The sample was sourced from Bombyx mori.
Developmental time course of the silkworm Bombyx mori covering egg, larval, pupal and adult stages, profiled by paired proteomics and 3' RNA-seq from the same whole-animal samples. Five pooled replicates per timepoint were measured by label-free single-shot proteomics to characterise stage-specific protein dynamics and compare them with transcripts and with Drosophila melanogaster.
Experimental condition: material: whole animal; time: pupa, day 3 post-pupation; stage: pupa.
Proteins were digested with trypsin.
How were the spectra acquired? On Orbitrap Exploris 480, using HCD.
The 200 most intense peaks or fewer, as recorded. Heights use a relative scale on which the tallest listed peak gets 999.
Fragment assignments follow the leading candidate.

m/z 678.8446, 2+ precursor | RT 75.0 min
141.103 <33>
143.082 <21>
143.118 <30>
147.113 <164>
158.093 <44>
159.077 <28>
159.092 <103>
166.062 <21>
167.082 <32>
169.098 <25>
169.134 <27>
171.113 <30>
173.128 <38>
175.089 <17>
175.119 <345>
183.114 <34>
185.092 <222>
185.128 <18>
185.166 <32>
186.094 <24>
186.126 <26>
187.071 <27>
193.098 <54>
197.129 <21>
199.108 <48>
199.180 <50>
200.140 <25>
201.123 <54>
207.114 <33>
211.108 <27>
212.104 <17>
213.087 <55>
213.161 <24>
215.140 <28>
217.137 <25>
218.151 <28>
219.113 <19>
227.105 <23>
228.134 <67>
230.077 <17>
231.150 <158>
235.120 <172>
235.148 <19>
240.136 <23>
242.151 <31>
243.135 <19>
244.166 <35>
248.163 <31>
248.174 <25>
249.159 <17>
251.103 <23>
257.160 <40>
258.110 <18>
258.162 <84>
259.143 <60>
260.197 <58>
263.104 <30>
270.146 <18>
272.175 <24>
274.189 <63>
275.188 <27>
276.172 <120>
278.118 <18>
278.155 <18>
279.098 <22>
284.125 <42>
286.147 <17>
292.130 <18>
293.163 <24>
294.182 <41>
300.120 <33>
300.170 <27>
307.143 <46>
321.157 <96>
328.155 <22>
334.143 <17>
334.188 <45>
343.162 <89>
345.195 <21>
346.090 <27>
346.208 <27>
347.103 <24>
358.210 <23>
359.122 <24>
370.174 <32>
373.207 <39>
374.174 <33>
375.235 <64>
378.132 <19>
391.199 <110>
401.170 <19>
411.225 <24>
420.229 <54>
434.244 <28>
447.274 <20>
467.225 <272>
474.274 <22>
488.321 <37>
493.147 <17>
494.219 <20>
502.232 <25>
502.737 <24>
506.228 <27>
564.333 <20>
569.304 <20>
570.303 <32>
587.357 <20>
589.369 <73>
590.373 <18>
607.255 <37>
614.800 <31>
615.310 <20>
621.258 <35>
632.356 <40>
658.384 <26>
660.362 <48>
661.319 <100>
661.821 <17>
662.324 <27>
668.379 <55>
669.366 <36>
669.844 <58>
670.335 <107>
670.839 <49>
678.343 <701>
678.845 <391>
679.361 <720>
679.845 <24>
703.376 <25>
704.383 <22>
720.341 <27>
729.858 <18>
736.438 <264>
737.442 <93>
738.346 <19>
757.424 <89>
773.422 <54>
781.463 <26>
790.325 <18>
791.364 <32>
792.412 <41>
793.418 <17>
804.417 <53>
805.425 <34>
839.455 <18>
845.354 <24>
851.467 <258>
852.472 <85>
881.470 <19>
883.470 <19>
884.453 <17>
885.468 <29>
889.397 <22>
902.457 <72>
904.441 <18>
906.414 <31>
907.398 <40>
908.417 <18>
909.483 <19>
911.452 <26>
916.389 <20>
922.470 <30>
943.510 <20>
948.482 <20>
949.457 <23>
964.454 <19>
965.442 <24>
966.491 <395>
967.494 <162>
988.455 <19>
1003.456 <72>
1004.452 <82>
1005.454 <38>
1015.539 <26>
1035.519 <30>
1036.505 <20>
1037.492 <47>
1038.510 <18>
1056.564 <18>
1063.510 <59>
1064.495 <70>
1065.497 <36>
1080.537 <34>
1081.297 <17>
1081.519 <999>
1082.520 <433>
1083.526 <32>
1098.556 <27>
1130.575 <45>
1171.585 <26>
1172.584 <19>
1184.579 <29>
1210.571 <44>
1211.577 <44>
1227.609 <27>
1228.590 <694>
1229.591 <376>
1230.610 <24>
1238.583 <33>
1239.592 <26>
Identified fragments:
158.093 y1-NH3
173.128 TV-CO internal
175.119 y1
183.114 TV-H2O internal
197.129 TL-H2O internal
201.123 TV internal
215.140 TL internal
248.174 a2
257.160 y2-NH3
258.162 b2-H2O
259.143 b2-NH3
263.104 FN(deam) internal
274.189 y2
276.172 b2
346.090 N(deam)DD internal
358.210 y3-NH3
374.174 b3-NH3
375.235 y3
378.132 FN(deam)D internal
391.199 b3
488.321 y4
506.228 b4
589.369 y5
590.373 y5 iso1
614.800 y10^2
621.258 b5
669.844 parent-H2O^2
670.335 parent-NH3^2
670.839 parent-NH3^2 iso1
678.845 parent^2
736.438 y6
737.442 y6 iso1
851.467 y7
852.472 y7 iso1
948.482 y8-H2O
966.491 y8
967.494 y8 iso1
1063.510 y9-H2O
1064.495 y9-NH3
1065.497 y9-NH3 iso1
1081.519 y9
1082.520 y9 iso1
1083.526 y9 iso2
1210.571 y10-H2O
1211.577 y10-H2O iso1
1228.590 y10
1229.591 y10 iso1
What it could be:
  KFN(deam)DDFTLTVR (0.99)
Formula: C61H93N15O20
Monoisotopic mass: 1355.6721 Da
Precursor error: +1.9 ppm
Cleavages seen: 10 of 10
Order not shown by the fragments: none